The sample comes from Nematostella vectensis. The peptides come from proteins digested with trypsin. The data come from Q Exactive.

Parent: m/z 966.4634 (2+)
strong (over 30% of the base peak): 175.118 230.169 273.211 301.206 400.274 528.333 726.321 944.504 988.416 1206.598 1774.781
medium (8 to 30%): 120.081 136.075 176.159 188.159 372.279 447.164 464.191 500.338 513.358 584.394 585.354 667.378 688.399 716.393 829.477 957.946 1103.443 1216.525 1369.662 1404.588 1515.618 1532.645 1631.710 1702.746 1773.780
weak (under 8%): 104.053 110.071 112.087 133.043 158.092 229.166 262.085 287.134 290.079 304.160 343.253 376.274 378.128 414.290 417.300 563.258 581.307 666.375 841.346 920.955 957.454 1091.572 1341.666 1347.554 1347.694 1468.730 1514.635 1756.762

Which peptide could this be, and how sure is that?
(+229.16)-AVQGMLDFDYVC(+57.02)ER - 99%

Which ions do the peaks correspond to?
726.321: y5 | 230.169: cleaved tag | 301.206: b1 | 400.274: b2 | 988.416: y7 | 175.118: y1 | 1206.598: b9 | 944.504: b7 | 528.333: b3 | 273.211: a1 | 716.393: b5 | 372.279: a2 | 1404.588: y11 | 585.354: b4 | 136.075: immonium Y | 447.164: y3-NH3 | 1532.645: y12 | 1631.710: y13 | 829.477: b6 | 1515.618: y12-NH3 | 1369.662: b10 | 1103.443: y8 | 688.399: a5 | 464.191: y3 | 957.946: p-NH3 2+ | 1216.525: y9 | 120.081: immonium F | 500.338: a3 | 290.079: internal C(+57.02)E | 304.160: y2 | 133.043: immonium C(cam) | 158.092: y1-NH3 | 563.258: y4 | 841.346: y6 | 1091.572: b8 | 112.087: immonium R-NH3 | 378.128: internal DFD | 1347.554: y10 | 1514.635: y12-H2O | 287.134: y2-NH3 | 1468.730: b11 | 262.085: internal C(+57.02)E-CO | 957.454: p-H2O 2+ | 104.053: immonium M | 1341.666: a10